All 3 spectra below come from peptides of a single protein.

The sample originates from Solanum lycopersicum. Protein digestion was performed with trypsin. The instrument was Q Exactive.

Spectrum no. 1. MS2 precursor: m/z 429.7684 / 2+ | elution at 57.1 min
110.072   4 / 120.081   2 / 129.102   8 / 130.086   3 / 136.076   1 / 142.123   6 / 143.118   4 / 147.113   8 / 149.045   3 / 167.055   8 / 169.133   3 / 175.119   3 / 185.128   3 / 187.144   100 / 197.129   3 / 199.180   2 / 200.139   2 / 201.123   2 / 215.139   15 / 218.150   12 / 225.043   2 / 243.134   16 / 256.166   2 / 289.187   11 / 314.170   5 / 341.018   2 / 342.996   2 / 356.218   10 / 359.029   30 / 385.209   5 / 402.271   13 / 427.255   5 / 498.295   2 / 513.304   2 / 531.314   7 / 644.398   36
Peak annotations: 129.10 = y1-H2O | 130.09 = y1-NH3 | 147.11 = y1 | 185.13 = internal-LA | 187.14 = a2 | 197.13 = b2-H2O | 200.14 = y2-H2O | 201.12 = y2-NH3 | 215.14 = b2 | 218.15 = y2 | 243.13 = internal-LE | 256.17 = internal-LAA | 289.19 = y3 | 314.17 = internal-ELA | 356.22 = internal-ILE | 385.21 = internal-ELAA | 402.27 = y4 | 427.26 = internal-LELA | 513.30 = y5-H2O | 531.31 = y5 | 644.40 = y6
Possible identities: {"TILELAAK": "99%"}

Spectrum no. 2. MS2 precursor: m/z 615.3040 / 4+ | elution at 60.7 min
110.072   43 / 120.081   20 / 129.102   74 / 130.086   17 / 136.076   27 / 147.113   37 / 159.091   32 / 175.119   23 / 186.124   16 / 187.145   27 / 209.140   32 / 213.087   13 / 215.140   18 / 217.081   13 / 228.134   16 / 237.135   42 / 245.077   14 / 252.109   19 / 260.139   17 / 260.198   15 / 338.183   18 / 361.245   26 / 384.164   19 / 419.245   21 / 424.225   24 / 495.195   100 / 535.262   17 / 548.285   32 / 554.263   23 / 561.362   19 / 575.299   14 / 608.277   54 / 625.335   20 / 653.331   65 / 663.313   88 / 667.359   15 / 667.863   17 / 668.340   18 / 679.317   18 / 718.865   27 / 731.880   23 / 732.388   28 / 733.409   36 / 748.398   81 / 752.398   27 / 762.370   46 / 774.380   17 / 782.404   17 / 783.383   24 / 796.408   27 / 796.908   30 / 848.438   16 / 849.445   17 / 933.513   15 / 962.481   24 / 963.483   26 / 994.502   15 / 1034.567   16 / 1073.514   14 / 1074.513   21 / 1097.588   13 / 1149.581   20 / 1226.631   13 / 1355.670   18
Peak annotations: 110.07 = imm(H) | 129.10 = y1-H2O | 130.09 = y1-NH3 | 136.08 = imm(Y) | 147.11 = y1 | 159.09 = imm(W) | 252.11 = b2 | 495.20 = b4 | 575.30 = y11++ | 608.28 = b5 | 668.34 = y12++ | 679.32 = b6 | 718.87 = y13++ | 748.40 = y7 | 774.38 = y21+++ | 783.38 = y14++ | 933.51 = y9 | 1034.57 = y10 | 1149.58 = y11
Possible identities: {"HNDQIATLETWDTGKPYAQAAK": "99%"}

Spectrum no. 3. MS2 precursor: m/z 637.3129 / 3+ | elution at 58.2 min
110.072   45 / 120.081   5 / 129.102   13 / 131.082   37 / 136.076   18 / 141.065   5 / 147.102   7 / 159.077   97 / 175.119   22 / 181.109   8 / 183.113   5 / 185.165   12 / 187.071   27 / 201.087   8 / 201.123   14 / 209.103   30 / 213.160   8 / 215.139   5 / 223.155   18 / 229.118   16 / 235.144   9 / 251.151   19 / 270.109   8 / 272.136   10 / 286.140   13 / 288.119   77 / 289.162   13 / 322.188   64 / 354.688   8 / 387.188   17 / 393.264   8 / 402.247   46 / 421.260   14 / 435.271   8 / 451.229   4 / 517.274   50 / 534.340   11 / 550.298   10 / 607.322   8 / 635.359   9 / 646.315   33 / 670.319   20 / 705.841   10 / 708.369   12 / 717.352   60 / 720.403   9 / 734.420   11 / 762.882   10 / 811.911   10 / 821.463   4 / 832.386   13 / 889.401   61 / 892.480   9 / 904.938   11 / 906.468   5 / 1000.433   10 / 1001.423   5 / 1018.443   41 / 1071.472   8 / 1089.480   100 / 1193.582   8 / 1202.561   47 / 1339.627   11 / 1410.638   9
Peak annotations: 110.07 = imm(H) | 131.08 = a2 | 141.07 = b2-H2O | 159.08 = b2 | 175.12 = y1 | 181.11 = internal-AH-CO | 185.17 = internal-VI-CO | 187.07 = internal-GE | 201.09 = internal-AE | 201.12 = internal-EV-CO | 209.10 = internal-AH | 213.16 = internal-VI | 223.16 = internal-HI-CO | 229.12 = internal-EV | 251.15 = internal-HI | 270.11 = b3-H2O | 272.14 = y2-NH3 | 286.14 = internal-GEV | 288.12 = b3 | 289.16 = y2 | 322.19 = internal-IAH | 354.69 = b7++ | 387.19 = b4 | 402.25 = y3 | 435.27 = internal-IAHI | 451.23 = internal-HIAE | 517.27 = y4 | 646.32 = y5 | 670.32 = y12++ | 705.84 = y13++ | 708.37 = b7 | 717.35 = y6 | 811.91 = y15++ | 832.39 = y7 | 889.40 = y8 | 904.94 = y17++ | 1000.43 = y9-H2O | 1001.42 = y9-NH3 | 1018.44 = y9 | 1071.47 = y10-H2O | 1089.48 = y10 | 1193.58 = b12 | 1202.56 = y11 | 1339.63 = y12
Possible identities: {"TGEVIAHIAEGDAEDINR": "99%"}

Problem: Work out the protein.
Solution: Aldehyde dehydrogenase family 2 member B7d (ADH2B7d, A0A3Q7H4T5).

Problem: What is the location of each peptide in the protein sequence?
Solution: TGEVIAHIAEGDAEDINR (73-90), HNDQIATLETWDTGKPYAQAAK (126-147), TILELAAK (280-287).

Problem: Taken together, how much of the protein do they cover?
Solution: 48 of the 529 residues, or 9%.